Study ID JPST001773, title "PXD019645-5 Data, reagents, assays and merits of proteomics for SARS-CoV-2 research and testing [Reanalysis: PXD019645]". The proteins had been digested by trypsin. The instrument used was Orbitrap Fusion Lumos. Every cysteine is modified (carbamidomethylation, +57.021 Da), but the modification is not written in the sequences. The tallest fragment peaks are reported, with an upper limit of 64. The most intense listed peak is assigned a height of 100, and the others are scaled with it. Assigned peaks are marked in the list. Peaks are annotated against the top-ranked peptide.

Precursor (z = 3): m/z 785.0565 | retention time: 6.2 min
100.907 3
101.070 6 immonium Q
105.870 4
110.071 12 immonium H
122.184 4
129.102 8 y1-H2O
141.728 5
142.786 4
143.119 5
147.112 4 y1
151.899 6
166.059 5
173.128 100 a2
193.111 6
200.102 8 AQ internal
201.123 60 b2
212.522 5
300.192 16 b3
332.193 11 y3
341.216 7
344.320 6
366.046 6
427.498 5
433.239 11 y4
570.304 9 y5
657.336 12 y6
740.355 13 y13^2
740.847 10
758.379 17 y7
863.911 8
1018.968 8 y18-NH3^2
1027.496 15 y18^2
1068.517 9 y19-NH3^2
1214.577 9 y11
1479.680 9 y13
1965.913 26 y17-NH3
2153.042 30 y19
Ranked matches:
  TVVAQEFVHQNENVTSHTGQK (confidence 0.99)
Modified residues: none | Intensity explained: 82% | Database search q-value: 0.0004 | Measured neutral mass: 2352.148 Da | Stretches of unproven order: T1-V2, A4-V8, H9-Q10, N11-V14, G19-Q20